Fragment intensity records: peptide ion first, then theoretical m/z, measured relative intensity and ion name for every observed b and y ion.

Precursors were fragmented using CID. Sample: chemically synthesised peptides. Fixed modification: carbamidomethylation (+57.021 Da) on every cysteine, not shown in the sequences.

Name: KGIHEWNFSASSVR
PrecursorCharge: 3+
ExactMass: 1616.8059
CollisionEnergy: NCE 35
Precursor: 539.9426
mz_values: [175.119, 181.113, 186.124, 224.629, 260.148, 274.187, 283.158, 299.208, 303.664, 361.219, 376.198, 377.198, 433.219, 434.220, 436.267, 448.251, 506.754, 519.289, 527.259, 550.270, 565.309, 585.788, 591.781, 606.321, 629.304, 660.310, 672.820, 722.354, 745.363, 751.389, 753.389, 865.432, 867.432, 1012.500, 1053.511, 1099.532, 1182.554]
intensity_values: [7.9, 0.6, 0.3, 0.3, 2.1, 2.8, 1.5, 3.2, 3.9, 9.3, 5.3, 7.3, 31.7, 5.5, 7.9, 38.4, 100.0, 56.4, 20.4, 22.5, 8.0, 24.1, 1.8, 70.9, 7.6, 8.0, 2.9, 17.9, 44.0, 9.1, 18.2, 8.6, 10.4, 2.5, 0.2, 0.8, 0.1]
assignment: ["y1", "y3(2+)", "b2", "y4(2+)", "y5(2+)", "y2", "b5(2+)", "b3", "y6(2+)", "y3", "b6(2+)", "y7(2+)", "b7(2+)", "y8(2+)", "b4", "y4", "b8(2+)", "y5", "y9(2+)", "b9(2+)", "b5", "b10(2+)", "y10(2+)", "y6", "b11(2+)", "y11(2+)", "b12(2+)", "b13(2+)", "y13(2+)", "b6", "y7", "b7", "y8", "b8", "y9", "b9", "y10"]

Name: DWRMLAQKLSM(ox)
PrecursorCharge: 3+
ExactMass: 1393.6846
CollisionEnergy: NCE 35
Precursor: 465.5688
mz_values: [166.053, 229.611, 247.636, 253.085, 295.131, 311.665, 347.184, 351.673, 366.169, 387.192, 403.726, 451.221, 458.215, 469.246, 494.264, 515.269, 547.296, 571.811, 589.255, 615.327, 622.323, 640.336, 693.360, 702.339, 773.376, 806.444, 901.435, 937.485, 1029.530, 1142.614, 1279.665]
intensity_values: [5.9, 2.4, 1.1, 10.1, 4.2, 20.0, 43.2, 39.5, 12.4, 72.0, 3.9, 22.3, 5.3, 0.7, 40.6, 8.5, 72.3, 23.6, 20.7, 43.1, 100.0, 8.0, 85.7, 34.9, 17.1, 4.7, 7.9, 0.2, 0.5, 0.1, 0.1]
assignment: ["y1", "b3(2+)", "y4(2+)", "y2", "b4(2+)", "y5(2+)", "y6(2+)", "b5(2+)", "y3", "b6(2+)", "y7(2+)", "b7(2+)", "b3", "y8(2+)", "y4", "b8(2+)", "y9(2+)", "b9(2+)", "b4", "b10(2+)", "y5", "y10(2+)", "y6", "b5", "b6", "y7", "b7", "y8", "b8", "b9", "y10"]

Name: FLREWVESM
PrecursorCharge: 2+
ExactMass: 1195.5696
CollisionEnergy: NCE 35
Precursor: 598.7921
mz_values: [237.090, 261.160, 366.133, 416.229, 417.261, 465.201, 468.716, 480.751, 524.267, 525.258, 546.303, 651.281, 732.383, 780.323, 831.451, 936.424, 960.494, 1047.526, 1049.508]
intensity_values: [43.7, 2.4, 16.3, 2.2, 11.0, 9.2, 0.4, 10.7, 42.7, 15.9, 6.9, 3.3, 28.5, 4.5, 84.2, 9.9, 100.0, 22.0, 0.9]
assignment: ["y2", "b2", "y3", "b6(2+)", "b3", "y4", "y7(2+)", "b7(2+)", "b8(2+)", "y8(2+)", "b4", "y5", "b5", "y6", "b6", "y7", "b7", "b8", "y8"]

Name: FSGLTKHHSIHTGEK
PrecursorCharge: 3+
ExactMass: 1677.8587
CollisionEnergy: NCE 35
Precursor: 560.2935
mz_values: [167.092, 235.108, 276.155, 286.145, 292.129, 333.177, 342.687, 386.203, 386.211, 405.213, 434.225, 454.733, 454.741, 498.257, 506.261, 523.262, 554.799, 571.283, 587.310, 623.328, 634.356, 637.834, 673.852, 684.367, 694.376, 702.363, 722.886, 766.402, 766.884, 771.400, 771.415, 908.458, 908.474, 995.506, 1045.517, 1108.590, 1173.612]
intensity_values: [0.1, 7.8, 0.8, 0.9, 2.9, 1.7, 0.2, 3.7, 3.7, 2.3, 4.9, 36.4, 36.4, 10.3, 3.3, 17.7, 62.2, 6.0, 5.7, 6.0, 3.8, 28.4, 1.6, 11.2, 9.5, 3.7, 100.0, 63.1, 63.1, 24.5, 24.5, 5.3, 5.3, 0.2, 3.7, 0.4, 0.1]
assignment: ["y3(2+)", "b2", "y2", "y5(2+)", "b3", "y3", "y6(2+)", "y7(2+)", "b7(2+)", "b4", "y4", "y8(2+)", "b8(2+)", "b9(2+)", "b5", "y9(2+)", "b10(2+)", "y5", "y10(2+)", "b11(2+)", "b6", "y11(2+)", "b12(2+)", "y6", "y12(2+)", "b13(2+)", "y13(2+)", "y14(2+)", "b14(2+)", "y7", "b7", "y8", "b8", "b9", "y9", "b10", "y10"]